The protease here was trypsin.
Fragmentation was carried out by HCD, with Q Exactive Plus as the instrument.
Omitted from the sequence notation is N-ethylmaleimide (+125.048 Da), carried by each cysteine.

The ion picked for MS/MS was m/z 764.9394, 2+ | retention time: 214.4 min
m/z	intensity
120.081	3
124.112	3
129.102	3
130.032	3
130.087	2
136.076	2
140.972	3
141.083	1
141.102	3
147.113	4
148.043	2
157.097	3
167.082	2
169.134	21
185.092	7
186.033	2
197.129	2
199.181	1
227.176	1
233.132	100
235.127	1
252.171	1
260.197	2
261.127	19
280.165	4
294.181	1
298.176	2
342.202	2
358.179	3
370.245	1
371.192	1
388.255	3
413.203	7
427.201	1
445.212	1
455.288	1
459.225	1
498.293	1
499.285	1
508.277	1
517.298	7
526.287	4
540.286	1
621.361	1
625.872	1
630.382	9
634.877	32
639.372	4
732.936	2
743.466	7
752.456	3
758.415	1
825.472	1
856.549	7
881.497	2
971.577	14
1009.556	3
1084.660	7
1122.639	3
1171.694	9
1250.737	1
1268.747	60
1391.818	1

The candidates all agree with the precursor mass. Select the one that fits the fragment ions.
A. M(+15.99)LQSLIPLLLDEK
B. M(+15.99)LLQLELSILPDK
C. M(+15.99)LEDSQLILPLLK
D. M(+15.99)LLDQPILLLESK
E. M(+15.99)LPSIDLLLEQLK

Choice E (M(+15.99)LPSIDLLLEQLK).

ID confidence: 99%
Identified fragments: 129.102 is y1-H2O+; 130.087 is y1-NH3+; 147.113 is y1+; 157.097 is int PS-CO; 167.082 is int PS-H2O; 185.092 is int PS; 197.129 is b2-CH4SO+; 199.181 is int LL-CO; 227.176 is int LL; 233.132 is a2+; 260.197 is y2+; 261.127 is b2+; 280.165 is int LPS-H2O; 294.181 is b3-CH4SO+; 298.176 is int LPS; 342.202 is int IDL; 358.179 is b3+; 370.245 is y3-H2O+; 371.192 is int LEQ; 388.255 is y3+; 413.203 is int PSID; 427.201 is b4-H2O+; 445.212 is b4+; 455.288 is int IDLL; 499.285 is y4-H2O+; 517.298 is y4+; 526.287 is int PSIDL; 540.286 is b5-H2O+; 625.872 is y11-H2O++; 630.382 is y5+; 634.877 is y11++; 639.372 is int PSIDLL; 732.936 is precursor-CH4SO++; 743.466 is y6+; 856.549 is y7+; 971.577 is y8+; 1084.660 is y9+; 1171.694 is y10+; 1250.737 is y11-H2O+; 1268.747 is y11+